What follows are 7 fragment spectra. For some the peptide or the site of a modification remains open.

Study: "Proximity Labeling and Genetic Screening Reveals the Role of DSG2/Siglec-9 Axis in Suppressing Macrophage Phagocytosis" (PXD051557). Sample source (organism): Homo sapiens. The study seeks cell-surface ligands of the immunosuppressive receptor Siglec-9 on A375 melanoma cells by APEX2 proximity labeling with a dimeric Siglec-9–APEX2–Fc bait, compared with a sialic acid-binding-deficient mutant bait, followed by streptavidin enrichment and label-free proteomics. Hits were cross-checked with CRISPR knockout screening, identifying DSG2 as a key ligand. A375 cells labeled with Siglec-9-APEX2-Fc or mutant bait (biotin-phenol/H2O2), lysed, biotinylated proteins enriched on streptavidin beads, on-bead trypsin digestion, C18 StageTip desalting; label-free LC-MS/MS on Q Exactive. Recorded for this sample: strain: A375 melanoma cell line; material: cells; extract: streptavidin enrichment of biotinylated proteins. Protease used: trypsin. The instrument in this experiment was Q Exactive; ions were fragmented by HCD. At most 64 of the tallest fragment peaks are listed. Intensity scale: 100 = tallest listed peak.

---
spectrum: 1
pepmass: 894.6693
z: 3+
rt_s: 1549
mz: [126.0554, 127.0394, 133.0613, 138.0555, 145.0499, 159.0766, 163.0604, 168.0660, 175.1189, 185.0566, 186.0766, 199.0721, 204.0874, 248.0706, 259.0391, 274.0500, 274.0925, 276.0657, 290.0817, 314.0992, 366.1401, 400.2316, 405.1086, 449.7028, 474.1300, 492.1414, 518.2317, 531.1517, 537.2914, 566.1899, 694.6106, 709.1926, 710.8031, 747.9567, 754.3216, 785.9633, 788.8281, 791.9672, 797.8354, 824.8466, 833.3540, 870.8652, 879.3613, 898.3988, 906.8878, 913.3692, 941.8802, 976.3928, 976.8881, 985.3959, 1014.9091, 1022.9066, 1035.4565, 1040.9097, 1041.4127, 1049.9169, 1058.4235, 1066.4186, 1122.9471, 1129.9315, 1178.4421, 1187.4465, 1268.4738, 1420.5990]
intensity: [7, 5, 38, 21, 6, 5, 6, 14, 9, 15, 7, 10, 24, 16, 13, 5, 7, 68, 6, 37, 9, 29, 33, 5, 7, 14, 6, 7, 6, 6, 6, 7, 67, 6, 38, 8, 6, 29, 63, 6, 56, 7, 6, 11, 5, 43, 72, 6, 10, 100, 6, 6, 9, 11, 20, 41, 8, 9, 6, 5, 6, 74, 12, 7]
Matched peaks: none made
Peptide call: no confident match
Precursor neutral mass: 2680.986 Da

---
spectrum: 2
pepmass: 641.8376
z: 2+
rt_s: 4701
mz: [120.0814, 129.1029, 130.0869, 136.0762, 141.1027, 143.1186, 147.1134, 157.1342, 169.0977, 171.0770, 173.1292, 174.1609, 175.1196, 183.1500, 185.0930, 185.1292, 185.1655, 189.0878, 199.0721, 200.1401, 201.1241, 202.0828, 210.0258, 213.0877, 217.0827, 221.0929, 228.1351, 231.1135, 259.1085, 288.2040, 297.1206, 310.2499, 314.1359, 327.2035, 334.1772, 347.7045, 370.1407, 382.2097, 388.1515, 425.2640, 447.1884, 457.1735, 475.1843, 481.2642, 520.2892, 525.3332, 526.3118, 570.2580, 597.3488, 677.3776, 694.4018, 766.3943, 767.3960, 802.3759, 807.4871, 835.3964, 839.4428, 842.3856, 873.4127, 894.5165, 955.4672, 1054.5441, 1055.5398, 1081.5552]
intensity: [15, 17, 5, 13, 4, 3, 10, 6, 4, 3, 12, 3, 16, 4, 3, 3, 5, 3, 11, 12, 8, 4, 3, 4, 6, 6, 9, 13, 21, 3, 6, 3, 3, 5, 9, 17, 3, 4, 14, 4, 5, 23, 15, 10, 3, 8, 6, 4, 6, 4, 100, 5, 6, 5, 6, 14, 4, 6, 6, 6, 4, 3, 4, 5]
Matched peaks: none made
Peptide call: no reliable match
Precursor neutral mass: 1281.661 Da

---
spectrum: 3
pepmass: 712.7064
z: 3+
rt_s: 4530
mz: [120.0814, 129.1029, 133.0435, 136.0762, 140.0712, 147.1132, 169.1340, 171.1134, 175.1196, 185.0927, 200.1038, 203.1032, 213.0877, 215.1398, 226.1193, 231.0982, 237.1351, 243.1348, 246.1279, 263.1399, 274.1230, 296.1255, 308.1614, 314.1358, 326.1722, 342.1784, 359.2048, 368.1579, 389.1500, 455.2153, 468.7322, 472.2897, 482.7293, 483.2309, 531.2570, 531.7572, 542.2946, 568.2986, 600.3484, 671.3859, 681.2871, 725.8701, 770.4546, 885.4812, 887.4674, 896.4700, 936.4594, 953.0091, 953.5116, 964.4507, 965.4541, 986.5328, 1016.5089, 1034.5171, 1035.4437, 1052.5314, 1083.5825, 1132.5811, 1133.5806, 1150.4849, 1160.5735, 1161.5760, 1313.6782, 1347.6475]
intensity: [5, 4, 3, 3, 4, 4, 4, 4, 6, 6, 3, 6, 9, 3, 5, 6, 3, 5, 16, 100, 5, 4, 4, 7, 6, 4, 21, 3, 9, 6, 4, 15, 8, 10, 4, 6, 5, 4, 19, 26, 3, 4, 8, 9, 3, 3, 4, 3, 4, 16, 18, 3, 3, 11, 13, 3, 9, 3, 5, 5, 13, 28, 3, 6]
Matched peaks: none made
Peptide call: unknown
Precursor neutral mass: 2135.097 Da

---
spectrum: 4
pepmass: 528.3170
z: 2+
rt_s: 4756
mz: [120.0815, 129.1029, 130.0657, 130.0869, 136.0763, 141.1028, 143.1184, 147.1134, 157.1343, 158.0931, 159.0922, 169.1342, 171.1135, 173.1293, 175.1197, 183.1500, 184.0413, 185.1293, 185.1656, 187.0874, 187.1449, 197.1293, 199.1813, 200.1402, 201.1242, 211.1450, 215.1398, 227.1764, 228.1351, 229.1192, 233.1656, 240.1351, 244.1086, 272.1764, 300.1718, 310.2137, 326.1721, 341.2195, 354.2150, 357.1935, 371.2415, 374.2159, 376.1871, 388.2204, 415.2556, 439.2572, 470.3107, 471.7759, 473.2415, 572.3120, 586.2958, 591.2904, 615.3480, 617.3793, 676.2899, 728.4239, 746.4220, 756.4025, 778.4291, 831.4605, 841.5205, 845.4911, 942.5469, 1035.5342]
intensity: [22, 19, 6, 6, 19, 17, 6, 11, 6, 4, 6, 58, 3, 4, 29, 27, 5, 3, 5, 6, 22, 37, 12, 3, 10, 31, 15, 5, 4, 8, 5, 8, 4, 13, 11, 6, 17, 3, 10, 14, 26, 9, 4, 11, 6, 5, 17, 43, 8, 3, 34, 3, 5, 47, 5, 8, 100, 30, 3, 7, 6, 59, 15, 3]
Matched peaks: none made
Peptide call: unassigned
Precursor neutral mass: 1054.619 Da

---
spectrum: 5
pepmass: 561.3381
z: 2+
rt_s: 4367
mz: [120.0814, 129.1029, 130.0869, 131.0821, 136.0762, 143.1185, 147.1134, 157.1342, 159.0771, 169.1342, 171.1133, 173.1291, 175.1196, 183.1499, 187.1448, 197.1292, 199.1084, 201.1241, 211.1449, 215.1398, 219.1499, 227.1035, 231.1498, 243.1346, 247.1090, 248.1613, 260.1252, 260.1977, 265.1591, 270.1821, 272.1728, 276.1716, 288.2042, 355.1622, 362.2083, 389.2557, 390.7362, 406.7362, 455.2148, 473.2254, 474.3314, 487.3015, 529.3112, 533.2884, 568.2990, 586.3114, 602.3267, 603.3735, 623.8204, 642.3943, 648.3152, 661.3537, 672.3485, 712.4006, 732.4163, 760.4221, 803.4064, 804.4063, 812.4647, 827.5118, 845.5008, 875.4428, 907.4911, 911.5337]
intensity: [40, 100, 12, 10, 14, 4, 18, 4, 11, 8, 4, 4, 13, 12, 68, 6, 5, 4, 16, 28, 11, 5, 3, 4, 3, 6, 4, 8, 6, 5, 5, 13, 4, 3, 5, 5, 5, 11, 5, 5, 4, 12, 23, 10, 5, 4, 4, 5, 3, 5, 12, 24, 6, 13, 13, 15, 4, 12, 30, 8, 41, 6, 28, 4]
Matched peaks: y7 at 812.46, b2 at 211.14, y1 at 175.12, a2 at 183.15, y7(2+) at 406.74, b4-18 at 389.26, y2 at 288.20, y8 at 911.53, y5 at 602.33
Peptide call: IPVPINAELR
How sure: more likely than not
Precursor neutral mass: 1120.662 Da

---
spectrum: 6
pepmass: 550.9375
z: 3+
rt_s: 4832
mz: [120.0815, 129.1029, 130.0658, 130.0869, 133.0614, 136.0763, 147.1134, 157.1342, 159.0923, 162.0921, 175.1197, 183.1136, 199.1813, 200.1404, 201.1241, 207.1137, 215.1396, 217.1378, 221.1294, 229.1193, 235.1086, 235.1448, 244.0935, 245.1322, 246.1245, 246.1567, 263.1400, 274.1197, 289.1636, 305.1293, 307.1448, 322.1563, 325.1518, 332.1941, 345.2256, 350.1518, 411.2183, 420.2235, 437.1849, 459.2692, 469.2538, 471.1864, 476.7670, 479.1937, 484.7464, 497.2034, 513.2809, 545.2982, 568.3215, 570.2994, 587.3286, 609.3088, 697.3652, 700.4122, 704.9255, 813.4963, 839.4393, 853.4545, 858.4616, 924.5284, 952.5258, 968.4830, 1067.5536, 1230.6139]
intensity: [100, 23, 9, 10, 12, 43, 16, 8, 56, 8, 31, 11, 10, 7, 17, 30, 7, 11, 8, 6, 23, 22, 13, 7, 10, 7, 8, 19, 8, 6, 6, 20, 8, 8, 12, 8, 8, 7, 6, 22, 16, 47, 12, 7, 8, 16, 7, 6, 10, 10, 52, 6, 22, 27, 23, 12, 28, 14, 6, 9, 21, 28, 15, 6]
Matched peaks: none made
Peptide call: not identified
Precursor neutral mass: 1649.791 Da

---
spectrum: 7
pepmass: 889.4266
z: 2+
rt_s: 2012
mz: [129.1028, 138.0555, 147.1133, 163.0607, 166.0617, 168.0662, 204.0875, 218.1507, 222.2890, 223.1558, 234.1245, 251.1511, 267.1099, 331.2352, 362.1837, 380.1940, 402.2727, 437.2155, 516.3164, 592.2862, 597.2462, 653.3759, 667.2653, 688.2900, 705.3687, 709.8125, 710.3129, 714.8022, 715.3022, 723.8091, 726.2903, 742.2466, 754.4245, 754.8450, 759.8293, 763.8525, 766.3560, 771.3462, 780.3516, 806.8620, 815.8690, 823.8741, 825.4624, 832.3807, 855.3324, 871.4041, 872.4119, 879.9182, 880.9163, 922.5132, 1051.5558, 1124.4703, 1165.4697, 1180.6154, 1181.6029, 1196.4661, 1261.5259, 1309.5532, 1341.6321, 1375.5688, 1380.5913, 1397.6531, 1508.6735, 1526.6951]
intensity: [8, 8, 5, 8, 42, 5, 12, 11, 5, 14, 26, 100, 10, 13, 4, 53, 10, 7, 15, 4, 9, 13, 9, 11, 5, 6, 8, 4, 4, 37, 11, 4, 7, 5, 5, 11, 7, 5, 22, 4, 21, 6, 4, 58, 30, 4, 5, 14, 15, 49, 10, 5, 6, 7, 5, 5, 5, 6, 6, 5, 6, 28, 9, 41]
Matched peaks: none made
Peptide call: no peptide assigned
Precursor neutral mass: 1776.839 Da